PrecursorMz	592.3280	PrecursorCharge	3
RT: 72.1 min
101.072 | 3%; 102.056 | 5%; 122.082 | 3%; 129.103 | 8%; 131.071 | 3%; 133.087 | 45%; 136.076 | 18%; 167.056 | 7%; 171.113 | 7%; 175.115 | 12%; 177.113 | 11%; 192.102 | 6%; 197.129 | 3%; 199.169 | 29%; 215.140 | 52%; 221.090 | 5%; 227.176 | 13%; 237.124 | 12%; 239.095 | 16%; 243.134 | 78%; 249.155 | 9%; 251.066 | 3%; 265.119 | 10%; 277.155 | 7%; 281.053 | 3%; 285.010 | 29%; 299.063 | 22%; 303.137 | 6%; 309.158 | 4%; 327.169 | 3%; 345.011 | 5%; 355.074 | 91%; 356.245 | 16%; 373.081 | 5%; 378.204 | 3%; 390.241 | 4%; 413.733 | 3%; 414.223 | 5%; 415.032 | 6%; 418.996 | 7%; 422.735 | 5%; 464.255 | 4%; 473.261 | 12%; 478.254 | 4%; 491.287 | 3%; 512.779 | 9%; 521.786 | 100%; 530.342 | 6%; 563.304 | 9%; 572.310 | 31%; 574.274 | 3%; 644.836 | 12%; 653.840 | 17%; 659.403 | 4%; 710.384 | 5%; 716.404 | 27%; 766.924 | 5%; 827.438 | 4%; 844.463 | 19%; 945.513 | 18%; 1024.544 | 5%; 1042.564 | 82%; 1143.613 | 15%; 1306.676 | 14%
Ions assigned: 530.342 y4, 716.404 y6 +GE, 844.463 y7 +Q, 422.735 y7^2, 945.513 y8 +T, 473.261 y8^2, 1042.564 y9 +P, 521.786 y9^2, 1143.613 y10 +T, 572.310 y10^2, 1306.676 y11 +Y, 653.840 y11^2, 710.384 y12^2 +I, 766.924 y13^2 +L, 243.134 b2 +LE, 827.438 y7-NH3, 413.733 y7-H2O^2, 414.223 y7-NH3^2, 464.255 y8-H2O^2, 512.779 y9-H2O^2, 563.304 y10-H2O^2, 644.836 y11-H2O^2, 215.140 a2, 227.176 int LI, 237.124 int YT-CO, 265.119 int YT, 277.155 int IY, 309.158 int PTQ-H2O, 327.169 int PTQ, 378.204 int IYT, 390.241 int LIY, 491.287 int LIYT, 101.072 imm(Q), 102.056 imm(E), 136.076 imm(Y)
Rank 1: LELIYTPTQGEQVKR
Assignment confidence: 0.99
Modified residues: none
Formula: C79H131N21O25
Error: -0.2 ppm
Explained intensity: 62%
Source protein: Isocitrate dehydrogenase [NADP] (GSPATT00005218001, A0BPK2)
Position in protein: 165-179
Species: Paramecium tetraurelia
Order taken from the database: L1-E2, G10-E11, Q12-R15

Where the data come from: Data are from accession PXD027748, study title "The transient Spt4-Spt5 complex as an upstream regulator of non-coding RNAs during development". Organism of origin: Paramecium tetraurelia. Conditions of this sample: material: whole-cell extract; time: beginning of sexual cycle (meiosis); medium: WGP medium, then starved; extract: anti-FLAG immunoprecipitate. The proteins had been digested by trypsin. The experiment used Q Exactive as its mass spectrometer.